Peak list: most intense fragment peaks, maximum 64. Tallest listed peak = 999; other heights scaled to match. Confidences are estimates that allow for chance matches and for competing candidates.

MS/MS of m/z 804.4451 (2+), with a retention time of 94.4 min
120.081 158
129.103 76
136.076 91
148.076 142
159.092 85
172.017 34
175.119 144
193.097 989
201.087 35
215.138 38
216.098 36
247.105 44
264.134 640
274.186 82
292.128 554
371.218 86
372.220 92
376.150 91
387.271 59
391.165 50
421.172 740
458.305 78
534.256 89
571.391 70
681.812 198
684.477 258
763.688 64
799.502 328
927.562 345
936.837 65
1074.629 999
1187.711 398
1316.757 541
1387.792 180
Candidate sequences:
1) [Carbamidomethyl]-YAEIFQDLLALVR - favoured, 80%
Observed mass: 1606.876 Da
Labelled peaks:
120.081 → imm. F
136.076 → imm. Y
175.119 → y_1+
193.097 → a_1+
201.087 → internal-AE
264.134 → a_2+
274.186 → y_2+
292.128 → b_2+
387.271 → y_3+
421.172 → b_3+
458.305 → y_4+
534.256 → b_4+
571.391 → y_5+
684.477 → y_6+
799.502 → y_7+
927.562 → y_8+
1074.629 → y_9+
1187.711 → y_10+
1316.757 → y_11+
1387.792 → y_12+

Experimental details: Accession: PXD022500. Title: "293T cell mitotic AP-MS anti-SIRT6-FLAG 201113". Material from Homo sapiens was analysed. The study asks how SIRT6 and the anaphase-promoting complex (APC/C) regulate each other during mitosis. HEK293T cells stably expressing FLAG-tagged SIRT6 or an empty vector were arrested in mitosis with paclitaxel, and anti-FLAG immunoprecipitates were analysed by affinity purification mass spectrometry to find SIRT6 interaction partners. Sample details: strain: HEK293T; material: cells; treatment: paclitaxel (mitotic arrest); time: mitosis; medium: DMEM with 10% fetal bovine serum; extract: anti-FLAG immunoprecipitation, in-gel digest. Proteins were cut into peptides with trypsin. Measured on Q Exactive HF (HCD).